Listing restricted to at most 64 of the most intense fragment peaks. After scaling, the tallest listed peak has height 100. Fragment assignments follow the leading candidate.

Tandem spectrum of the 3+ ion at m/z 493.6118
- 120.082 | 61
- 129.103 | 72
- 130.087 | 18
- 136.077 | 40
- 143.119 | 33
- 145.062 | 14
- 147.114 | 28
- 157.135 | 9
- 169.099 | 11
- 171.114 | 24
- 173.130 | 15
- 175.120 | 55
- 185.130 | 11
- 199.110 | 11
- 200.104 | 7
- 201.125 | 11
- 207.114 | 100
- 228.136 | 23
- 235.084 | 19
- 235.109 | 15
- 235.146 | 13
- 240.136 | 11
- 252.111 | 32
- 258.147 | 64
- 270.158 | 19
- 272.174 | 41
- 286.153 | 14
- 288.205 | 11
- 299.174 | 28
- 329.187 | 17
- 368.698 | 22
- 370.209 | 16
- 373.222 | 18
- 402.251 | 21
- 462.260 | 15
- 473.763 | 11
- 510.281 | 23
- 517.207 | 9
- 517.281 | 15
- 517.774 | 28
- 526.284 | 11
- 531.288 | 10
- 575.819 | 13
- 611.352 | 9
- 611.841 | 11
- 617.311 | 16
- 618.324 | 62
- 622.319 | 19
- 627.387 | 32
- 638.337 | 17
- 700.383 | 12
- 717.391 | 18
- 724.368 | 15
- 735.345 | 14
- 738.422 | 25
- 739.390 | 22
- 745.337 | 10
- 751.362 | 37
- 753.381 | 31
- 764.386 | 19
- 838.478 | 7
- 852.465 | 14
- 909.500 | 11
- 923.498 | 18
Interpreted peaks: no assignments
Putative peptide: unidentified

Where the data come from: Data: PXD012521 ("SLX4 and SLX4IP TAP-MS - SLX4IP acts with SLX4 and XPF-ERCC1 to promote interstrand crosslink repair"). The sample derives from Homo sapiens. Recorded for this sample: strain: HEK293T; material: cells; treatment: untreated; extract: tandem affinity purification (streptavidin and S-protein beads). The proteins underwent trypsin digestion. Instrument: Q Exactive; fragmentation: HCD.